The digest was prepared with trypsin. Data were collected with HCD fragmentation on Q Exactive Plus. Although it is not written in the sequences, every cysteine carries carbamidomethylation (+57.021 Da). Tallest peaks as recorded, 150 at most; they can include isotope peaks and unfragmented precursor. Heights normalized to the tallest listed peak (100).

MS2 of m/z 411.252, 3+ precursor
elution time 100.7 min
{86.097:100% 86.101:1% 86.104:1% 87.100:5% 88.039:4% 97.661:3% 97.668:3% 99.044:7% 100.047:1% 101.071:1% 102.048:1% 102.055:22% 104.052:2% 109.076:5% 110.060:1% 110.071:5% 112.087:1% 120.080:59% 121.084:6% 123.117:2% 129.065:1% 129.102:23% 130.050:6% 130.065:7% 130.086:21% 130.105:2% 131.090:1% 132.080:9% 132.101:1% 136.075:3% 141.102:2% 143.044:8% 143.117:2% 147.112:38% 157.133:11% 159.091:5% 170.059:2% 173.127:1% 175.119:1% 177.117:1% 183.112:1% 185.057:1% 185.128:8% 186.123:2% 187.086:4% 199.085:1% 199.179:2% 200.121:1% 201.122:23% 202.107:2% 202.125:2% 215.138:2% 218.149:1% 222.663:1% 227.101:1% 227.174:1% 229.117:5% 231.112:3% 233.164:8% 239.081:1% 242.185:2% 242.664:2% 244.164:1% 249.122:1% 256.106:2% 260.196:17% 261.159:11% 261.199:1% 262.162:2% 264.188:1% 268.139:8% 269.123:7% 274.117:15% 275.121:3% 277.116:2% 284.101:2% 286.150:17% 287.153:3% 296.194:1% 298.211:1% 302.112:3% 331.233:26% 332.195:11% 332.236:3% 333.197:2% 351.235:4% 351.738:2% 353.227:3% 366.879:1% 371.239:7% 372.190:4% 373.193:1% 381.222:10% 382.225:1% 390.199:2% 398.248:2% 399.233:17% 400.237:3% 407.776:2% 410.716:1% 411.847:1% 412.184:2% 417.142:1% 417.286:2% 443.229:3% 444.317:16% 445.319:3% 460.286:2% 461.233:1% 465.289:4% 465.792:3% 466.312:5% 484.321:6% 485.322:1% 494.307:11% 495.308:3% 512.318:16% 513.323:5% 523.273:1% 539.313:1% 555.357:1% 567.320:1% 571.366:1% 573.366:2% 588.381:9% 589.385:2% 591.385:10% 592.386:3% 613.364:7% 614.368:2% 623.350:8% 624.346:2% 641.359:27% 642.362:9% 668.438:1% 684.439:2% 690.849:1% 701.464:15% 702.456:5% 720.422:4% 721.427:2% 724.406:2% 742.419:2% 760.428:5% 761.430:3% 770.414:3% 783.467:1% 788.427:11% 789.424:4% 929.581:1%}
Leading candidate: ERILEFLAIK
Confidence in the match: 99%
Formula: C58H98N14O15
Explained intensity: 72%
Bond coverage: 8 of 9
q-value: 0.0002
Neutral mass: 1230.734 Da
Residues the ladder does not order: E1-R2
Annotated peaks: 86.097 immonium L/I, 87.100 immonium L/I M+1, 102.055 a1, 112.087 immonium R-NH3, 120.080 immonium F, 121.084 immonium F M+1, 129.102 y1-H2O, 130.086 y1-NH3, 131.090 y1-NH3 M+1, 147.112 y1, 157.133 internal-LA-CO, 185.128 internal-LA, 199.179 internal-IL-CO, 200.121 b3++, 222.663 y4++, 227.174 internal-IL, 233.164 internal-FL-CO, 242.185 y2-H2O, 249.122 internal-EF-CO, 260.196 y2, 261.159 internal-FL, 261.199 y2 M+1, 262.162 internal-FL M+1, 268.139 b2-H2O, 269.123 b2-NH3, 277.116 internal-EF, 286.150 b2, 287.153 b2 M+1, 296.194 y5++, 298.211 internal-LAI, 331.233 y3, 332.195 internal-FLA, 332.236 y3 M+1, 333.197 internal-FLA M+1, 371.239 a3, 372.190 internal-LEF-H2O, 373.193 internal-LEF-H2O M+1, 381.222 b3-H2O, 382.225 b3-H2O M+1, 390.199 internal-LEF, 399.233 b3, 400.237 b3 M+1, 444.317 y4, 445.319 y4 M+1, 465.289 y8-NH3++, 465.792 y8-NH3++ M+1, 484.321 a4, 485.322 a4 M+1, 494.307 b4-H2O, 495.308 b4-H2O M+1, 512.318 b4, 513.323 b4 M+1, 591.385 y5, 592.386 y5 M+1, 613.364 a5, 614.368 a5 M+1, 623.350 b5-H2O, 641.359 b5, 642.362 b5 M+1, 720.422 y6, 721.427 y6 M+1, 760.428 a6, 761.430 a6 M+1, 770.414 b6-H2O, 788.427 b6, 789.424 b6 M+1